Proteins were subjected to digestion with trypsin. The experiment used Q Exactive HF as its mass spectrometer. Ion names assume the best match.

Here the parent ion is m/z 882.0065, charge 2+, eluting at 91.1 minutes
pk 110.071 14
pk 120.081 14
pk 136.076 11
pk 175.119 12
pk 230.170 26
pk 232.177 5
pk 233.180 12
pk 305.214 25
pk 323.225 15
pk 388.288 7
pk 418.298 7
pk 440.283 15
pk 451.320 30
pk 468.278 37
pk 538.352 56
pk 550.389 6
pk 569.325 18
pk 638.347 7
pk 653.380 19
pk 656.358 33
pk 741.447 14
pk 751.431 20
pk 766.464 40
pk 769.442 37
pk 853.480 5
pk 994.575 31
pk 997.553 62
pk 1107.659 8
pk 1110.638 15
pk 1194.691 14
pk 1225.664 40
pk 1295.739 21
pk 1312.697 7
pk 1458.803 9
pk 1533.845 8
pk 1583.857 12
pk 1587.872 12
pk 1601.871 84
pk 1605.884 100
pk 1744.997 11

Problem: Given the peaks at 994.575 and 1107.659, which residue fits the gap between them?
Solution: Delta = 113.084; match: leucine or isoleucine (L/I) (residue mass 113.084).

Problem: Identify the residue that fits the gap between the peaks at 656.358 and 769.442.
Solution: The separation is 113.084, consistent with leucine or isoleucine (L/I) at residue mass 113.084.

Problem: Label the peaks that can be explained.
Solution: y1 +K[+304.2071] 451.320 | y2 +S 538.352 | y3 +D 653.380 | y4 +L 766.464 | y6 +LD 994.575 | y7 +I 1107.659 | y8 +S 1194.691 | y9 +T 1295.739 | b1 +[+304.2071]-Y 468.278 | b2 +T 569.325 | b3 +S 656.358 | b4 +I 769.442 | b6 +LD 997.553 | b7 +L 1110.638 | b8 +D 1225.664 | b9 +S 1312.697 | b3-H2O 638.347 | b4-H2O 751.431 | a1 440.283 | a4 741.447 | imm(Y) 136.076 | cleaved tag 305.214

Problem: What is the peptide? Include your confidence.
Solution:
  [+304.2071]-YTSILDLDSK[+304.2071] (99%)

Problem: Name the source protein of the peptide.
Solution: SMCR8-C9orf72 complex subunit (Smcr8, D3ZJR6), residues 804 to 813.

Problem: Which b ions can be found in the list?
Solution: b1, b2, b3, b4, b6, b7, b8 and b9.

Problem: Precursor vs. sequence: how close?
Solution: Referenced to the computed m/z of 882.0078, the error is -1.4 ppm.

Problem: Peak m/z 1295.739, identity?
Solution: Identity of m/z 1295.739: y9 - the last 9 residues (TSILDLDSK), charge 1+.